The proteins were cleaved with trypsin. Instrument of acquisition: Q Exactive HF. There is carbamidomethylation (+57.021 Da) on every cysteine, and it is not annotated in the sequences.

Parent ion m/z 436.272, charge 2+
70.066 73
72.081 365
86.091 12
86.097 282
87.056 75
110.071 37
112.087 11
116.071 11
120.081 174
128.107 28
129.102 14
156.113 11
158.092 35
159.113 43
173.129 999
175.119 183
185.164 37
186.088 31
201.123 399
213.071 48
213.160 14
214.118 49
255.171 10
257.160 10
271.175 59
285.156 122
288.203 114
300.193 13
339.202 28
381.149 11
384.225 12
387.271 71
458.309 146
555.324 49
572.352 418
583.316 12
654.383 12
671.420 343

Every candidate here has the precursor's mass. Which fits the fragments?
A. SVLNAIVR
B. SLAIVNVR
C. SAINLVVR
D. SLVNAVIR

D fits best.

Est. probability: 99%
Fragment annotation: 72.081 (Imm-V); 86.097 (Imm-L/I); 87.056 (Imm-N); 112.087 (Imm-R-NH3); 158.092 (y1-NH3); 173.129 (a2); 175.119 (y1); 185.164 (int LV-CO); 186.088 (int NA); 201.123 (b2); 213.160 (int LV); 214.118 (int VN); 271.175 (y2-NH3); 285.156 (int VNA); 288.203 (y2); 300.193 (b3); 384.225 (int VNAV); 387.271 (y3); 458.309 (y4); 555.324 (y5-NH3); 572.352 (y5); 671.420 (y6)